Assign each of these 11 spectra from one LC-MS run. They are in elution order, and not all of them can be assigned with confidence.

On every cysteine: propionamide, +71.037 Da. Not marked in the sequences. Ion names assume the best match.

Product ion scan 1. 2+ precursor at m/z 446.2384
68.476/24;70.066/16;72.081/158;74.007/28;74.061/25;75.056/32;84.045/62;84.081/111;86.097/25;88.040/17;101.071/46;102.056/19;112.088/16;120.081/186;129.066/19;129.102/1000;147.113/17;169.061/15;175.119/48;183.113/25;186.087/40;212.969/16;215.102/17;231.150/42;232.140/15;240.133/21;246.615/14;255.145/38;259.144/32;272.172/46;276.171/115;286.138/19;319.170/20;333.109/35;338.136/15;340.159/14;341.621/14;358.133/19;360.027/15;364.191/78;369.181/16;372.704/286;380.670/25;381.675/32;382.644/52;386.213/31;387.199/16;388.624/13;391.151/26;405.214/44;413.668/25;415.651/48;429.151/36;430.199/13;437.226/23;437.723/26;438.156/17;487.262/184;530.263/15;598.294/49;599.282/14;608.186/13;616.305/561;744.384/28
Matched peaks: immonium P 70.066; immonium T 74.061; immonium E-18 84.045; immonium K-17 84.081; immonium E 102.056; immonium R-17 112.088; immonium F 120.081; y(1) 175.119; y(2)-17 255.145; b(2)-17 259.144; y(2) 272.172; b(2) 276.171; y(6)-17^2 364.191; y(6)^2 372.704; y(3) 386.213; b(3)-18 387.199; b(3) 405.214; parent-17^2 437.723; y(4) 487.262; y(5)-18 598.294; y(5)-17 599.282; y(5) 616.305
Peptide candidates:
1. FKETNPR, 99%

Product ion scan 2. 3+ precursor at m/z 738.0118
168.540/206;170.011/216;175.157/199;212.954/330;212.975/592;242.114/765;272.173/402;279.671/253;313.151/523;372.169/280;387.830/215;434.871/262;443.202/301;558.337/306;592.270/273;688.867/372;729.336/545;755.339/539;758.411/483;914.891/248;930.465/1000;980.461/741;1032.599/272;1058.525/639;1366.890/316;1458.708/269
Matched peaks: b(2) 242.114; y(2) 272.173; y(5)^2 279.671; b(3) 313.151; AHY internal 372.169; AAHY internal 443.202; y(5) 558.337; y(7) 758.411; y(9) 930.465; b(10) 980.461; y(11) 1058.525
Peptide candidates:
1. [Acetyl]-AQAAAHYPGACGAGDAETGKPR, 90%

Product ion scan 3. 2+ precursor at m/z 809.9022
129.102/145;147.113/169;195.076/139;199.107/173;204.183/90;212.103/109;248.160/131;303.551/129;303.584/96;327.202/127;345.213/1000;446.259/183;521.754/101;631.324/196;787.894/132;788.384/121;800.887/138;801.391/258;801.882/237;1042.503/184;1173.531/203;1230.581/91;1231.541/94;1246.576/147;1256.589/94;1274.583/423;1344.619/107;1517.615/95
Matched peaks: y(1)-18 129.102; y(1) 147.113; TP internal 199.107; y(2) 248.160; y(3)-18 327.202; y(3) 345.213; y(4) 446.259; b(9)^2 521.754; b(5) 631.324; parent-18^2 800.887; parent-17^2 801.391; b(9) 1042.503; b(10) 1173.531; b(11)-18 1256.589; b(11) 1274.583
Peptide candidates:
1. RLMETPANEMTPTK, 90%

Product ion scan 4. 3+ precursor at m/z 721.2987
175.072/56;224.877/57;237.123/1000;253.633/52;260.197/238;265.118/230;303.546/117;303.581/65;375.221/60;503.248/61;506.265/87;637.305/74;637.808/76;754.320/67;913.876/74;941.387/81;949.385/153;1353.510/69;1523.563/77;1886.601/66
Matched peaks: SS internal 175.072; a(2) 237.123; y(4)^2 253.633; y(2) 260.197; b(2) 265.118; y(3) 375.221; y(4) 506.265; y(5) 637.305; y(12)^2 754.320; y(15)^2 913.876; y(16)^2 949.385
Peptide candidates:
1. TYAGMMHSSCQQEMMDIK, 90%

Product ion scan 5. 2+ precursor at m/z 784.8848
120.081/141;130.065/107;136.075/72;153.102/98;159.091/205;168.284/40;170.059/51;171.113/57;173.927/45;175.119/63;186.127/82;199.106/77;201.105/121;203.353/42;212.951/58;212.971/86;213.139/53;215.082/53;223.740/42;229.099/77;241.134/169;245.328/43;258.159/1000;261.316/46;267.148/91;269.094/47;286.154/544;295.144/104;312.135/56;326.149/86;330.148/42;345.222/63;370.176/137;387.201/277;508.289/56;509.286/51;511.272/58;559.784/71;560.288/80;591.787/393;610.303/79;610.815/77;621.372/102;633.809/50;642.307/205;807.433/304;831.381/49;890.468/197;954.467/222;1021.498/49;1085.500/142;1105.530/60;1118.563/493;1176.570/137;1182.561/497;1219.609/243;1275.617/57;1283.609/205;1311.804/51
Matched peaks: immonium Y 136.075; immonium W 159.091; GL internal 171.113; y(1) 175.119; TP internal 199.106; PM-28 internal 201.105; PM internal 229.099; a(2) 258.159; b(2) 286.154; TPM-18 internal 312.135; TPM internal 330.148; y(3) 345.222; b(3) 387.201; y(4) 508.289; y(10)-64^2 559.784; y(10)-64^2+i 560.288; y(10)^2 591.787; y(5) 621.372; y(11)^2 642.307; y(7) 807.433; y(8)-64 890.468; y(8) 954.467; y(9) 1085.500; y(10)-64 1118.563; y(10) 1182.561; y(11)-64 1219.609; y(11) 1283.609
Peptide candidates:
1. WVTPMM[Oxidation]GELYGLR, 98%

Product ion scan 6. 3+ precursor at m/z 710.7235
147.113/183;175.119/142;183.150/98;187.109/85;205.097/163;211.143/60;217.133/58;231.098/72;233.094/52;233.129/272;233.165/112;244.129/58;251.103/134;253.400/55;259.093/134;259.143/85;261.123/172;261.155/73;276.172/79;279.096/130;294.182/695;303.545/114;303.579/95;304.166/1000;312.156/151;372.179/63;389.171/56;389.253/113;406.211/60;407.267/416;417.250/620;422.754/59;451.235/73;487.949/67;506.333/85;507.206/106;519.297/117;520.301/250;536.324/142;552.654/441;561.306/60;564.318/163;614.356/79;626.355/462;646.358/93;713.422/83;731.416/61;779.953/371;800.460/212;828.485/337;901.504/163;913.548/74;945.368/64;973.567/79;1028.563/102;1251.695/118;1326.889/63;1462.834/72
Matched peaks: y(1) 175.119; a(2) 187.109; y(2) 304.166; b(3) 312.156; y(9)-18^2 520.301; y(11)^2 626.355; y(13)^2 731.416; y(14)^2 779.953; y(15)^2 828.485; y(16)-17^2 901.504; y(11) 1251.695
Peptide candidates:
1. DVPYPPPLPPAIEAIQKER, 90%

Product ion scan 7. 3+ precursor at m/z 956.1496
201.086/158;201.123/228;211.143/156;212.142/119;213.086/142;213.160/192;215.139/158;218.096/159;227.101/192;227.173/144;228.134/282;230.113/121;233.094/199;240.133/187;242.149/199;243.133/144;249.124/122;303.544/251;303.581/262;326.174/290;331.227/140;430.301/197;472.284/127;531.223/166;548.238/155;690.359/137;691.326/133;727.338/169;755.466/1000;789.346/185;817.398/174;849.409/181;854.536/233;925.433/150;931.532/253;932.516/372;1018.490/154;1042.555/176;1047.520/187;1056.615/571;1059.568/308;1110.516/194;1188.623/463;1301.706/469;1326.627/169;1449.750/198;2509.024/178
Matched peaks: b(2) 201.086; y(2)-17 201.123; y(4) 430.301; b(5) 548.238; y(7) 755.466; y(8) 854.536; y(12) 1301.706
Peptide candidates:
1. AESIM[Oxidation]FQTWGADVINMTTVPEVVLAK, 90%

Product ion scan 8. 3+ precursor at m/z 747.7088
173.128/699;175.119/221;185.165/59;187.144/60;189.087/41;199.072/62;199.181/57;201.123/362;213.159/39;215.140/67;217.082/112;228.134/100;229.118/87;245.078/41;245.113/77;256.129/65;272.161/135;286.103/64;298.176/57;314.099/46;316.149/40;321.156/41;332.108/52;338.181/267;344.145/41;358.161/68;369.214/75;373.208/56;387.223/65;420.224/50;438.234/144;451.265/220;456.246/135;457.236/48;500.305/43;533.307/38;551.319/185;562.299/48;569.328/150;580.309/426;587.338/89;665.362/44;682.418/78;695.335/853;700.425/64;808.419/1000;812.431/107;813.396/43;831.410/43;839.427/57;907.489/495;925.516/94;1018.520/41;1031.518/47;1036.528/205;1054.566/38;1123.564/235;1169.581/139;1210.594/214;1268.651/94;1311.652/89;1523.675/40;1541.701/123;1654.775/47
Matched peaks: a(2) 173.128; y(1) 175.119; VL-28 internal 185.165; TL-28 internal 187.144; TS internal 189.087; DT-18 internal 199.072; b(2) 201.123; VL internal 213.159; TL internal 215.140; DT internal 217.082; ID internal 229.118; DE internal 245.078; b(3) 272.161; DDT-18 internal 314.099; SEV internal 316.149; y(2)-17 321.156; DDT internal 332.108; y(2) 338.181; IDD internal 344.145; LDE internal 358.161; b(4) 373.208; IATT internal 387.223; y(3) 451.265; b(5)-18 456.246; y(4)-18 562.299; b(6)-18 569.328; y(4) 580.309; b(6) 587.338; b(7)-18 682.418; y(5) 695.335; b(7) 700.425; y(6) 808.419; y(7) 907.489; y(8)-18 1018.520; b(10) 1031.518; y(8) 1036.528; y(9) 1123.564; y(10) 1210.594; y(11) 1311.652; y(13)-18 1523.675; y(13) 1541.701; y(14) 1654.775
Peptide candidates:
1. SIATTLIDDTSSEVLDELYR, 99%

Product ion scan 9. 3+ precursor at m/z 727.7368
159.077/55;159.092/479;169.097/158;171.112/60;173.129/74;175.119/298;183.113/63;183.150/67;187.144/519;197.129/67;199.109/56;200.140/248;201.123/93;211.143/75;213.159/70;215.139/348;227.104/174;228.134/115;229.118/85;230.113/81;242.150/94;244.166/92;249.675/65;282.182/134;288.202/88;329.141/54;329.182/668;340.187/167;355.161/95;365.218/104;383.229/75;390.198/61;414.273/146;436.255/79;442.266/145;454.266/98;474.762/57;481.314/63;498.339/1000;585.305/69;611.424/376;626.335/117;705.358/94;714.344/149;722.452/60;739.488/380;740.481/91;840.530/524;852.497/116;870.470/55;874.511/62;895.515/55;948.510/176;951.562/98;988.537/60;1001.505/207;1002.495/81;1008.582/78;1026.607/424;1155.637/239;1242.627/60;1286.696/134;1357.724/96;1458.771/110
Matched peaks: immonium W 159.092; PA internal 169.097; y(1) 175.119; IP-28 internal 183.150; a(2) 187.144; b(2)-18 197.129; LN-28 internal 200.140; IP internal 211.143; b(2) 215.139; LN internal 228.134; TQ internal 230.113; QL internal 242.150; y(4)^2 249.675; IPA internal 282.182; y(2) 288.202; b(3) 329.182; PALT internal 383.229; a(4) 414.273; b(4) 442.266; PALTA internal 454.266; y(4)-17 481.314; y(4) 498.339; PALTAM internal 585.305; y(5) 611.424; y(6)-17 722.452; y(6) 739.488; y(7) 840.530; y(15)^2 870.470; b(9) 895.515; y(8)-18 1008.582; y(8) 1026.607; y(9) 1155.637; y(10) 1286.696; y(11) 1357.724; y(12) 1458.771
Peptide candidates:
1. TLNIPALTAMEWTQLPLLR, 90%

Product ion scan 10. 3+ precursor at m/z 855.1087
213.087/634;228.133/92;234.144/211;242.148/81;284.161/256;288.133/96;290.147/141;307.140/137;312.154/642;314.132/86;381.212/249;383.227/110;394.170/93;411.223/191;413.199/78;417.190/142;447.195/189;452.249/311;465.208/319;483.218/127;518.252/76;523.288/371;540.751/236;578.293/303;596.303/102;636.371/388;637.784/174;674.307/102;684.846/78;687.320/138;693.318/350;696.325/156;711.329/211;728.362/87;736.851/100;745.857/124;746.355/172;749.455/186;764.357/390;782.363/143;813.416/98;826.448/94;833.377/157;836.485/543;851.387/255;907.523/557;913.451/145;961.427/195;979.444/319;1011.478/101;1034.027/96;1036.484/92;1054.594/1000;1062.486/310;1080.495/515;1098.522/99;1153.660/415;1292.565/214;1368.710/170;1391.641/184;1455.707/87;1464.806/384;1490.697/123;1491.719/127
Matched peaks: b(3) 242.148; y(2) 290.147; y(4) 518.252; y(11)^2 684.846; y(12)^2 728.362; y(6) 746.355; y(14)^2 813.416; y(8) 1011.478; y(11) 1368.710; y(12) 1455.707
Peptide candidates:
1. AAVQQLQAQGLSPLFHQLDIDDR, 90%

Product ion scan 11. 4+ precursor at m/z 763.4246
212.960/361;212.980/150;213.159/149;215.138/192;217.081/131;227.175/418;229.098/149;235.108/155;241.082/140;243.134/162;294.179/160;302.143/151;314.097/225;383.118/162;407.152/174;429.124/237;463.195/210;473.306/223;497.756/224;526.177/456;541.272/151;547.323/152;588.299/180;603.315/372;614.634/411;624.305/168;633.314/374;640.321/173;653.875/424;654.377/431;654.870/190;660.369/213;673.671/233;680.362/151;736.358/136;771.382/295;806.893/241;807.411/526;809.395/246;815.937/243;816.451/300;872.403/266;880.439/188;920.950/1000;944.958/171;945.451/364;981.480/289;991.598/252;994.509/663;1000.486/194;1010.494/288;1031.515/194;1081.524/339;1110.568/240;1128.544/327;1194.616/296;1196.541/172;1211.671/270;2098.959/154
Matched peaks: y(8)^2 497.756; y(9)^2 541.272; b(10)^2 603.315; b(14)^2 815.937; y(7)-17 880.439; y(8) 994.509; y(9) 1081.524; y(10) 1194.616
Peptide candidates:
1. IPQVTTHWLEILQALLLSPSQELQHR, 60%

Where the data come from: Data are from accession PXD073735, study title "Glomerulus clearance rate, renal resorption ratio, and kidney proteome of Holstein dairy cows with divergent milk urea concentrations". Species: Bos taurus. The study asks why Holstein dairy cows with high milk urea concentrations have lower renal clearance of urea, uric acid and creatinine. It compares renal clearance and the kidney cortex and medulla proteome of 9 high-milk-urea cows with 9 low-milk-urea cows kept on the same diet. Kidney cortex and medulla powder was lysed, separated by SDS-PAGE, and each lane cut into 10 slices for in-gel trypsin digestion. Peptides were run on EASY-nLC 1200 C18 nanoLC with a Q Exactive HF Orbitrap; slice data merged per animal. Experimental condition: strain: German Holstein; material: kidney cortex and medulla; medium: total mixed ration, 15% crude protein. The protein sample was treated with trypsin for digestion. Source instrument: Q Exactive HF.